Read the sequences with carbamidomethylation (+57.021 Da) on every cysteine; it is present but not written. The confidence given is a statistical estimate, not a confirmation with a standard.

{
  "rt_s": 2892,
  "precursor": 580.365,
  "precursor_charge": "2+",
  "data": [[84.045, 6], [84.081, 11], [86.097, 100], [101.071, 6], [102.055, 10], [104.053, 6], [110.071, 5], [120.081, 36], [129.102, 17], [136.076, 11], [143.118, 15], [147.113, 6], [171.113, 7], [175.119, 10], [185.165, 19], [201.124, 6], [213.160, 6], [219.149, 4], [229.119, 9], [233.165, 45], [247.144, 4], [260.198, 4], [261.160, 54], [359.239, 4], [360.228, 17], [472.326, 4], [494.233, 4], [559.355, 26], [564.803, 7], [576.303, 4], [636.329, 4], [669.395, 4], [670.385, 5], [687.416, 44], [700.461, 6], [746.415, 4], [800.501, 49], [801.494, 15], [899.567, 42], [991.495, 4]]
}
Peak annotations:
86.10 → L/I immonium
261.16 → b2
800.50 → y7
233.17 → a2
687.42 → y6
899.57 → y8
120.08 → F immonium
559.36 → y5
185.17 → VI-28 internal
360.23 → b3
801.49 → b7
175.12 → y1
84.05 → Q-17 immonium
201.12 → SI internal
213.16 → VI internal
101.07 → Q immonium
670.39 → b6-18
219.15 → FV-28 internal
359.24 → y3
247.14 → FV internal
669.40 → y6-18
472.33 → y4
Proposed peptides:
#1 LFVIQSIAIR: 0.99
Modifications: none
Formula: C55H94N14O13
Monoisotopic mass: 1158.7125 Da
Matched intensity: 79%
Backbone bonds with an ion: 7 of 9
Protein's organism: Anaerostipes caccae
Neutral mass: 1158.715 Da
Stretches of unproven order: L1-F2, A8-I9

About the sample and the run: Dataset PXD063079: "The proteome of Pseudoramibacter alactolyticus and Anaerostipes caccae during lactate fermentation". The study's record names Anaerostipes caccae and Pseudoramibacter alactolyticus. Proteomics of the chain-elongating bacteria Pseudoramibacter alactolyticus and Anaerostipes caccae grown on lactate with added acetate. For P. alactolyticus, the effect of leaving out acetate on the soluble proteome was also tested by comparing cultures grown on lactate with and without acetate. Conditions of this sample: material: cells; time: mid-exponential phase. Enzyme used for proteolysis: trypsin. Fragmentation by HCD; spectra measured on Q Exactive.